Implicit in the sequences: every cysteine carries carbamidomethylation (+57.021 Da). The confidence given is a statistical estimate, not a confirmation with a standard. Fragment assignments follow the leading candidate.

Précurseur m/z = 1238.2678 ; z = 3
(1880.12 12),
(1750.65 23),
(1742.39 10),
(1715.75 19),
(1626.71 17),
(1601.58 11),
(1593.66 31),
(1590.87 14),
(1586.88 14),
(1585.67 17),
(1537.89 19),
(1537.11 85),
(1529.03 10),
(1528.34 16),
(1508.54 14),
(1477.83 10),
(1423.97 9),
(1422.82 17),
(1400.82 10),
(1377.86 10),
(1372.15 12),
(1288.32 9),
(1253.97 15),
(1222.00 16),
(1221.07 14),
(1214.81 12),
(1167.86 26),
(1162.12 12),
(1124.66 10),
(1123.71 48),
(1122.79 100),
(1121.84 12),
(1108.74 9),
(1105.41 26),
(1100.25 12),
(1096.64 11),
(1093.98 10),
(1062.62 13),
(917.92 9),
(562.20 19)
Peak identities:
  562.20 y9^2
  1105.41 y30^3
  1108.74 b11
  1122.79 y9
  1123.71 y9+i
  1253.97 y22^2
  1372.15 y24^2
  1422.82 y12
  1423.97 y12+i
  1477.83 b15
  1508.54 y27^2
  1537.11 y28^2
  1585.67 y13
  1590.87 b16
  1593.66 y29^2
  1750.65 y32^2
  1880.12 b19
Proposed sequence: NVADQIGATTHVGNVLSSDTFYNADPTFNDAWK[Label:13C(6)15N(2)]K[Label:13C(6)15N(2)]
Est. probability: 90%
Molecular formula: C151[13C]12H242N40[15N]4O55; Backbone bonds with an ion: 14 of 33; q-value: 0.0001; Protein: Purine nucleoside phosphorylase DeoD-type (deoD, A0A0H3K9T7); Location: 142-175; Order not shown by the fragments: N1-V2, A3-D4, A8-T10, G13-V15, S17-D19, T20-F21, N23-D25, P26-K34

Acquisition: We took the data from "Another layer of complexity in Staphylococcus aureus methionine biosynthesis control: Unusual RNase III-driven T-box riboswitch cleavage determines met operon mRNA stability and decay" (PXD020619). Organism(s): Staphylococcus aureus subsp. aureus str. Newman. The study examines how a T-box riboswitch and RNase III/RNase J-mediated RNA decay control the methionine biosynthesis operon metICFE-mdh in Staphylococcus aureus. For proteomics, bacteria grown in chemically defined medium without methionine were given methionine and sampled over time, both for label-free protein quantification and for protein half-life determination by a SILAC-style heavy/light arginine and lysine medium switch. Digestion: trypsin. The peptide ions were fragmented by CID. Fragment tolerance: 0.5 m/z.